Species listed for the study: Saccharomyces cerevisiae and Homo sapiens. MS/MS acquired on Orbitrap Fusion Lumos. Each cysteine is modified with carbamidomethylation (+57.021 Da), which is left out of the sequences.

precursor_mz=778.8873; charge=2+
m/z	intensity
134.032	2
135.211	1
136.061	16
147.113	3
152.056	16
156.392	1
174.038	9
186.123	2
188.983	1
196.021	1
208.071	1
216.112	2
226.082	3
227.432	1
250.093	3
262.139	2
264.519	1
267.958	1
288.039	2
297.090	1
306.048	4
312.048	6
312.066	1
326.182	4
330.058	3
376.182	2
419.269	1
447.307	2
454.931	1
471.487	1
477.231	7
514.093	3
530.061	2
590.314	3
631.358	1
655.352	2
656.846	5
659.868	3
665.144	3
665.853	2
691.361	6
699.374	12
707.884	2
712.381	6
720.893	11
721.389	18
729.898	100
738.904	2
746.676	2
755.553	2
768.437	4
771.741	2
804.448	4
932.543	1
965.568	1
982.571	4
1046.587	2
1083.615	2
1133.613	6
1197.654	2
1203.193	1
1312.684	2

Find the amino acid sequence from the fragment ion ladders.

The precursor at m/z 778.8873 with charge 2+ has a neutral mass of 1555.760 Da.

y series, C-terminal residue first, counted from water plus a proton (19.018):
y1 147.113: +128.095 = K
y2 262.139: +115.026 = D
y3 376.182: +114.043 = N
y4 477.231: +101.049 = T
y5 590.314: +113.083 = L/I
y6 691.361: +101.047 = T
y7 804.448: +113.087 = L/I
y8 932.543: +128.095 = K
y9 1046.587: +114.044 = N
y10 1133.613: +87.026 = S
Remaining mass between the last y ion and MH+: 423.15 = a gap, left open

Together the steps give <gap 423.15>SNKLTLTNDK, with each open stretch written as its mass. Any L could be I.

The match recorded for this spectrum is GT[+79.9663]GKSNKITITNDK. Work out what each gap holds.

- GT[+79.9663]GK: calculated 423.152, observed 423.15
The whole peptide comes to 1555.761 Da, against 1555.760 measured.

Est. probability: 99%
Fragment annotation: 147.113: y1, 186.123: int(GK), 262.139: y2, 326.182: b4-H3PO4, 376.182: y3, 477.231: y4, 590.314: y5, 631.358: y11²⁺, 655.352: b7-H3PO4, 656.846: b13-H3PO4²⁺, 659.868: y12²⁺, 691.361: y6, 729.898: p-H3PO4²⁺, 768.437: b8-H3PO4, 804.448: y7, 932.543: y8, 982.571: b10-H3PO4, 1046.587: y9, 1083.615: b11-H3PO4, 1133.613: y10, 1197.654: b12-H3PO4, 1312.684: b13-H3PO4